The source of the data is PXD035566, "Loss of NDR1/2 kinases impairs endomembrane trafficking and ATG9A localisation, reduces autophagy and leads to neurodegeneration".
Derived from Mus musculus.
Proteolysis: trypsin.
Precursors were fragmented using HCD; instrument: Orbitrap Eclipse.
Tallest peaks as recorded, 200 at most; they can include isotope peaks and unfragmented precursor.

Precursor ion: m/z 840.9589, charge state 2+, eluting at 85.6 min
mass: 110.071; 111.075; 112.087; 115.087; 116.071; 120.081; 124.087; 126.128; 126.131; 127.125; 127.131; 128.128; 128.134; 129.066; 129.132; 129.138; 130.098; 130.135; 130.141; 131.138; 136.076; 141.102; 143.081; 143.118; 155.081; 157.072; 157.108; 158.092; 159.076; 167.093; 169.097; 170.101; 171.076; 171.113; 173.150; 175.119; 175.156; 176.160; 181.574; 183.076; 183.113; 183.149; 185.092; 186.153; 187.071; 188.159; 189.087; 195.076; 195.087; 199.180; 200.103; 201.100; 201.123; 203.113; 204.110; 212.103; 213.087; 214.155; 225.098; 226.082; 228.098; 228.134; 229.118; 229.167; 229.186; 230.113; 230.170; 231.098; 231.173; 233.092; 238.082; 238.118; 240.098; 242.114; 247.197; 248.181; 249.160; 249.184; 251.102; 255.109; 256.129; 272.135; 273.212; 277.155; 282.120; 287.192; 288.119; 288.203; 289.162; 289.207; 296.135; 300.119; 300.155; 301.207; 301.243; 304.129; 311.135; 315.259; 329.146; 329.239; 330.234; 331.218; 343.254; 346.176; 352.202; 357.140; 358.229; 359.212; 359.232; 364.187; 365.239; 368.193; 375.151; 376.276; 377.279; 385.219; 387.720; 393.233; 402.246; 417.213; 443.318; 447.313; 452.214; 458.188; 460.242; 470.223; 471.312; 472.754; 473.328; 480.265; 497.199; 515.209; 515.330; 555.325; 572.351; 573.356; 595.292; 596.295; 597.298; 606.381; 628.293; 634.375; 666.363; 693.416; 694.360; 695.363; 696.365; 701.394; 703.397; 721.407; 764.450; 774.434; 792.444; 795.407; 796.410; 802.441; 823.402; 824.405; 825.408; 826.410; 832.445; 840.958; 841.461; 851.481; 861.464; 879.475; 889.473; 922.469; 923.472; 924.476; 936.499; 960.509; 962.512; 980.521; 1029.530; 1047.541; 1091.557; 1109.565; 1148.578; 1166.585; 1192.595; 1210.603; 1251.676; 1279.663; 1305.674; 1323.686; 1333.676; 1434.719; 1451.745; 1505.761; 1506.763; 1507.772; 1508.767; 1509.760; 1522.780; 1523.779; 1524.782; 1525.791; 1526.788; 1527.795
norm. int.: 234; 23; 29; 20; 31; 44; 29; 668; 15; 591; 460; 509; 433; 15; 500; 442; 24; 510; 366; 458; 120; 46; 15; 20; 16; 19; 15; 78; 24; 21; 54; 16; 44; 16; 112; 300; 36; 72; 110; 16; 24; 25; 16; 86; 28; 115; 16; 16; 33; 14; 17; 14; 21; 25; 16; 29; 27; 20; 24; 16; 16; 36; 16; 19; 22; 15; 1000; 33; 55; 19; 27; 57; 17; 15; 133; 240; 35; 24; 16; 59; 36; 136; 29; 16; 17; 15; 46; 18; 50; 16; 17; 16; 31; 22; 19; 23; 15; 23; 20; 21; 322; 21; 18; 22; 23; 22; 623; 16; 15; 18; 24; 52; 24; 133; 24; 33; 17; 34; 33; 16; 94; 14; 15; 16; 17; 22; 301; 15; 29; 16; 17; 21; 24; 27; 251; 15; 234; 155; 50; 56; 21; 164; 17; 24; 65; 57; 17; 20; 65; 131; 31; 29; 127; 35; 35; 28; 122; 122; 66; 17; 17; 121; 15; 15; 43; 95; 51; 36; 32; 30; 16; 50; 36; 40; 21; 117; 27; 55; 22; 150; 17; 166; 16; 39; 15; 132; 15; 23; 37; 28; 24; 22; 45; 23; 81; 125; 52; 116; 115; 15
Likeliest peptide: [TMT6plex]-QLYSASTEGLLNR (99%)
Modifications: a TMT 6/10/11-plex tag on the N-terminus
Calculated monoisotopic mass: 1679.9045 Da
Matched intensity: 69%
Cleavages seen: 12 of 12
Protein: Inactive dipeptidyl peptidase 10 (Dpp10, Q6NXK7)
Location: 452-464
Precursor neutral mass: 1679.903 Da
Residues whose order the peaks leave open: none
Peak identities: 112.087 imm(R-NH3), 126.128 reporter ion, 126.131 reporter ion, 127.125 reporter ion, 127.131 reporter ion, 128.128 reporter ion, 128.134 reporter ion, 129.132 reporter ion, 129.138 reporter ion, 130.135 reporter ion, 130.141 reporter ion, 131.138 reporter ion, 136.076 imm(Y), 143.118 internal GL-CO, 157.108 y1-H2O, 158.092 y1-NH3, 159.076 internal SA, 171.076 internal ST-H2O, 171.113 internal GL, 175.119 y1, 187.071 internal EG, 189.087 internal ST, 213.087 internal TE-H2O, 228.134 internal LN, 230.170 tag ion, 231.098 internal TE, 231.173 tag ion 13C, 233.092 internal YS-H2O, 249.160 internal LY-CO, 251.102 internal YS, 272.135 y2-NH3, 277.155 internal LY, 288.119 internal TEG, 289.162 y2, 300.155 internal EGL, 330.234 a1, 346.176 internal LYS-H2O, 358.229 b1, 359.232 b1 13C, 364.187 internal LYS, 375.151 internal STEG, 385.219 y3-NH3, 402.246 y3, 443.318 a2, 471.312 b2, 515.330 y4, 555.325 y5-NH3, 572.351 y5, 573.356 y5 13C, 606.381 a3, 634.375 b3, 693.416 a4, 701.394 y6, 703.397 b4-H2O, 721.407 b4, 764.450 a5, 774.434 b5-H2O, 792.444 b5, 802.441 y7, 832.445 precursor-NH3++, 840.958 precursor++, 841.461 precursor++ 13C, 851.481 a6, 861.464 b6-H2O, 879.475 b6, 889.473 y8, 960.509 y9, 962.512 b7-H2O, 980.521 b7, 1029.530 y10-H2O, 1047.541 y10, 1091.557 b8-H2O, 1109.565 b8, 1148.578 b9-H2O, 1166.585 b9, 1192.595 y11-H2O, 1210.603 y11, 1251.676 a10, 1279.663 b10, 1305.674 y12-H2O, 1323.686 y12